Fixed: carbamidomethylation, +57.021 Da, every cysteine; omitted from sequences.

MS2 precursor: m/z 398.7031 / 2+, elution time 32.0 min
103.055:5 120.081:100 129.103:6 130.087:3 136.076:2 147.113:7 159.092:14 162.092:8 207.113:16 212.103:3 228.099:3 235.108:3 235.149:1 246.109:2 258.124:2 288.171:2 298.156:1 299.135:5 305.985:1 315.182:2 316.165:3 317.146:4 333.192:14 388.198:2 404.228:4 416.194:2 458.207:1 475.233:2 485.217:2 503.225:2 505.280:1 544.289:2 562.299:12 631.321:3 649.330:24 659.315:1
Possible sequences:
* FSGTAWK [0.99]
PTMs: none
Chemical formula: C38H53N9O10
Share of listed intensity explained: 86%
Stretches of unproven order: none
Matched peaks:
147.113	y1
333.192	y2
404.228	y3
505.280	y4
562.299	y5
649.330	y6
235.108	b2
129.103	y1-H2O
130.087	y1-NH3
315.182	y2-H2O
316.165	y2-NH3
544.289	y5-H2O
631.321	y6-H2O
207.113	a2
228.099	internal-SGT-H2O
246.109	internal-SGT
258.124	internal-AW
317.146	internal-SGTA
416.194	internal-GTAW
120.081	F immonium
159.092	W immonium

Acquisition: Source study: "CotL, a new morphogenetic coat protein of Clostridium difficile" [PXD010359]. The sample originates from Clostridioides difficile 630. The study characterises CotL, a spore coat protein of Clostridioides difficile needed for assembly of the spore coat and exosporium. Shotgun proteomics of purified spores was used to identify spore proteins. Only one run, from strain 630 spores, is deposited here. Experimental condition: strain: 630; material: spores; extract: total spore proteins, urea 8 M. The proteins had been digested by trypsin. Instrument used: Q Exactive HF. Fragmentation used: HCD.